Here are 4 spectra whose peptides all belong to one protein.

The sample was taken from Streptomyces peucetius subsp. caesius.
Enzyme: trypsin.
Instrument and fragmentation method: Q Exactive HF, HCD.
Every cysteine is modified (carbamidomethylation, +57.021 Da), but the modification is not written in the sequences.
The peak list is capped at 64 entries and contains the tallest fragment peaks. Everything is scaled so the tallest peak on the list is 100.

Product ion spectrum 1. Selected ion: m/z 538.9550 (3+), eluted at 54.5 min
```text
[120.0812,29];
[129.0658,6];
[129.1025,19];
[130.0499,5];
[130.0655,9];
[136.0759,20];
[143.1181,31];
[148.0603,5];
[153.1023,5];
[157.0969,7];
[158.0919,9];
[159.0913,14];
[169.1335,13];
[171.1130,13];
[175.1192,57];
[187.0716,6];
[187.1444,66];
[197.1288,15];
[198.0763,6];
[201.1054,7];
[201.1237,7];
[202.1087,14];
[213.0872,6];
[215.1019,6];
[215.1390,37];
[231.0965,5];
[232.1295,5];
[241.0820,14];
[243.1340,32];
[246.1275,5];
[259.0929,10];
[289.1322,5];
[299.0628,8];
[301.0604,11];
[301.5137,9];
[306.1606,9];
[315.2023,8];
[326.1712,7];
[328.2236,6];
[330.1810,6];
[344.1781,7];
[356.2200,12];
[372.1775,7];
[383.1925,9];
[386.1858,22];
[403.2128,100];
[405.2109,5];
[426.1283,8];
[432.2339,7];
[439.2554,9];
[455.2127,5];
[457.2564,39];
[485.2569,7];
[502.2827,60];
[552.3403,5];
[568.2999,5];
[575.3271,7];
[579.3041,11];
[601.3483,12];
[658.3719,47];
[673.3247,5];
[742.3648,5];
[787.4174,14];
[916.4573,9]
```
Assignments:
- 403.21: y3
- 187.14: a2
- 502.28: y4
- 175.12: y1
- 658.37: y6
- 215.14: b2
- 243.13: y4-17(2+)
- 386.19: y3-17
- 129.10: int GV-28
- 197.13: b2-18
- 241.08: int EE-18
- 202.11: y3(2+)
- 787.42: y7
- 601.35: y5
- 356.22: int ILE
- 259.09: int EE
- 439.26: b4-18
- 158.09: y1-17
- 306.16: y2
- 916.46: y8
- 157.10: int GV
- 372.18: int ELE
- 485.26: y4-17
- 328.22: b3
- 187.07: int EG
- 231.10: int EE-28
- 289.13: y2-17
- 552.34: b5-18
Sequence: TILELEEEGVVPMR
Certainty: 99%

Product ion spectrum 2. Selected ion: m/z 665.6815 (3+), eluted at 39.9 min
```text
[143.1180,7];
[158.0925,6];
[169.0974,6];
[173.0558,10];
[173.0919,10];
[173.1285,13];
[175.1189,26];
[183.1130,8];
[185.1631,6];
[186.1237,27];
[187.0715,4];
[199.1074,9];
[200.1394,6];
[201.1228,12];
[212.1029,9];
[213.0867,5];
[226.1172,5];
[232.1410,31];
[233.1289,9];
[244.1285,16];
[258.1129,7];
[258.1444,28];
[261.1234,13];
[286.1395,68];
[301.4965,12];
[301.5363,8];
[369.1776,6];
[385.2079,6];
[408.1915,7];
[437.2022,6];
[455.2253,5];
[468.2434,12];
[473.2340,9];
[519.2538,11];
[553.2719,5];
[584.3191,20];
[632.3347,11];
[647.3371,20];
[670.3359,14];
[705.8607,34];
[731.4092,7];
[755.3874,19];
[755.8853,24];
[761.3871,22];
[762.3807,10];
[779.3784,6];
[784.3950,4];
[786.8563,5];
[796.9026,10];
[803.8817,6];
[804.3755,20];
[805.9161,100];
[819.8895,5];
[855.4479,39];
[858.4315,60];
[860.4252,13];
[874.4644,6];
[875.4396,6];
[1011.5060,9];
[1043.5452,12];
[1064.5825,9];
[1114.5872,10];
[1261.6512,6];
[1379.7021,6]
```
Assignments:
- 805.92: y15(2+)
- 286.14: b3
- 855.45: y16(2+)
- 705.86: y13(2+)
- 232.14: y2
- 258.14: a3
- 175.12: y1
- 755.89: y14(2+) isotope
- 761.39: y7
- 584.32: y10(2+)
- 755.39: y14(2+)
- 670.34: y12(2+)
- 173.13: int VT-28
- 201.12: int VT
- 468.24: b5-18
- 519.25: y5
- 632.33: y6
- 796.90: y15-18(2+)
- 173.06: b2
- 1011.51: y9
- 183.11: int VT-18
- 874.46: y8
- 385.21: b4
- 158.09: y1-17
- 187.07: int GE
Sequence: DGLVTVAGDRHLELTGEGR
Certainty: 99%

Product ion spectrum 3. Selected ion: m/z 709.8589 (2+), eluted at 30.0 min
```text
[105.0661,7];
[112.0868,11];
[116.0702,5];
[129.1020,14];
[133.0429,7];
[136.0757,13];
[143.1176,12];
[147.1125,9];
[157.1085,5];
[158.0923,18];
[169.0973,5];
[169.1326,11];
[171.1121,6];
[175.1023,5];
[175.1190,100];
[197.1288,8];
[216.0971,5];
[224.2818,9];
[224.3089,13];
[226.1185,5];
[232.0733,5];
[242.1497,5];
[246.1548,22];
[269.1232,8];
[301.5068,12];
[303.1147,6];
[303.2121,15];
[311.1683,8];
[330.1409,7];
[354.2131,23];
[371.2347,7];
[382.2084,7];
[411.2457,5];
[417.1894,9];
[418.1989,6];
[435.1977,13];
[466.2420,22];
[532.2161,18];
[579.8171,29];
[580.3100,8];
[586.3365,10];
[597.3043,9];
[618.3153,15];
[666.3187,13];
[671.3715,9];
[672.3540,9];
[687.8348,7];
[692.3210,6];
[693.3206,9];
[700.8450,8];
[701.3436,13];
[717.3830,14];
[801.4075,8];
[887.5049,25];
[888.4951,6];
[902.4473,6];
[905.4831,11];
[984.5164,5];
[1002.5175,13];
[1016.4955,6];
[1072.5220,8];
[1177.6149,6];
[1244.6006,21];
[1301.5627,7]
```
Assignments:
- 175.12: y1
- 579.82: y11(2+)
- 887.50: y9
- 1244.60: b12
- 532.22: b4
- 158.09: y1-17
- 618.32: y6
- 717.38: y7
- 701.34: p-17(2+)
- 1002.52: y10
- 143.12: int GL-28
- 112.09: imm. R-17
- 417.19: b3
- 700.85: p-18(2+)
- 801.41: b7
- 330.14: y3-17
- 902.45: b8
- 171.11: int GL
- 418.20: y4
- 984.52: y10-18
- 157.11: y1-18
Sequence: MERDGLVTVAGDR
Certainty: 98%

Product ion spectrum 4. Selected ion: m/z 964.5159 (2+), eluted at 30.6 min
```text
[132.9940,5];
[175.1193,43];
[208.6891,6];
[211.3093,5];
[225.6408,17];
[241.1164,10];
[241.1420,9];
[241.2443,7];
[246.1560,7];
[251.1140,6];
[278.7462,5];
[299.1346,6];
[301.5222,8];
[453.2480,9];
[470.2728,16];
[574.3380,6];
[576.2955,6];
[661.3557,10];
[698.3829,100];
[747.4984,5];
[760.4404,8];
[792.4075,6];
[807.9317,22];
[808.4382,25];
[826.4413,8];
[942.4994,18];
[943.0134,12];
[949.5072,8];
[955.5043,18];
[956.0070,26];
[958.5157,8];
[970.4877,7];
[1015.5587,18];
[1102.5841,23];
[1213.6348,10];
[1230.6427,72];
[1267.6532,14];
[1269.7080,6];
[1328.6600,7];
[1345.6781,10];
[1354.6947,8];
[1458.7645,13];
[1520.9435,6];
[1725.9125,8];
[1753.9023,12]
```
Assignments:
- 698.38: b6
- 1230.64: y12
- 175.12: y1
- 956.01: p-17(2+)
- 808.44: b7-18
- 1102.58: y11
- 807.93: y15(2+)
- 955.50: p-18(2+)
- 942.50: a9
- 1015.56: y10
- 470.27: b4
- 1267.65: b12
- 1458.76: y14
- 1753.90: b17
- 661.36: y6
- 1213.63: y12-17
- 1345.68: y13
- 453.25: b4-17
- 958.52: y9
- 826.44: b7
- 1354.69: b13
- 1725.91: y16-18
- 760.44: y7
- 970.49: b9
- 1328.66: y13-17
- 246.16: y2
- 792.41: b15(2+)
- 574.34: y5
- 576.30: b11-17(2+)
Sequence: IAERLDQSGPTVSQTVAR
Certainty: 99%

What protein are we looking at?
Metal-dependent transcriptional regulator (OGH68_15805, A0ABY6I7T7).

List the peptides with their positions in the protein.
TILELEEEGVVPMR (14-27), IAERLDQSGPTVSQTVAR (30-47), MERDGLVTVAGDR (48-60), DGLVTVAGDRHLELTGEGR (51-69).

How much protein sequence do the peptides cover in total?
They cover 54 of 230 residues (23%).